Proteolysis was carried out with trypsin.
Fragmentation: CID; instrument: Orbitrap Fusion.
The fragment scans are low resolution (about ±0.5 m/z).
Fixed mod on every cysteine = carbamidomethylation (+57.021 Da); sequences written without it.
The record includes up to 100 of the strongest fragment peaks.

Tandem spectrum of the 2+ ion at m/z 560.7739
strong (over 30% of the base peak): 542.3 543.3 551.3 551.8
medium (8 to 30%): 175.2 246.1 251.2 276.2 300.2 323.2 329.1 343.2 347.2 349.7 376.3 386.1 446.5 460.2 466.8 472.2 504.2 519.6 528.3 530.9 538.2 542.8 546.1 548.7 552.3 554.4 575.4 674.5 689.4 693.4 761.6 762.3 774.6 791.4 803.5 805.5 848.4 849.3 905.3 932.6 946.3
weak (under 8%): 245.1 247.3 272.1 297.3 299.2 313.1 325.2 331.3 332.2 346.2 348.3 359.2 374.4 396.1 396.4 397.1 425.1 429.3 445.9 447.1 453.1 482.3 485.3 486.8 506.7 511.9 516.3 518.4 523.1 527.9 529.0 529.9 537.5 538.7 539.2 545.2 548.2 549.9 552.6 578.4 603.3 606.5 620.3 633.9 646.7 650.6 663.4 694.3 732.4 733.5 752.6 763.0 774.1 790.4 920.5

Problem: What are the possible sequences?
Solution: STEEVEVATR (almost certain, 99%)

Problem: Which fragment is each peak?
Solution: y1 at 175.2, y2 at 276.2, b3-H2O at 300.2, y3 at 347.2, y4 at 446.5, y8++ at 466.8, b5-H2O at 528.3, b5 at 546.1, p-H2O++ at 551.8, y5 at 575.4, y6 at 674.5, b7 at 774.6, y7 at 803.5, y8 at 932.6, b9 at 946.3

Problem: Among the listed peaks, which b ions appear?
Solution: b5, b7 and b9.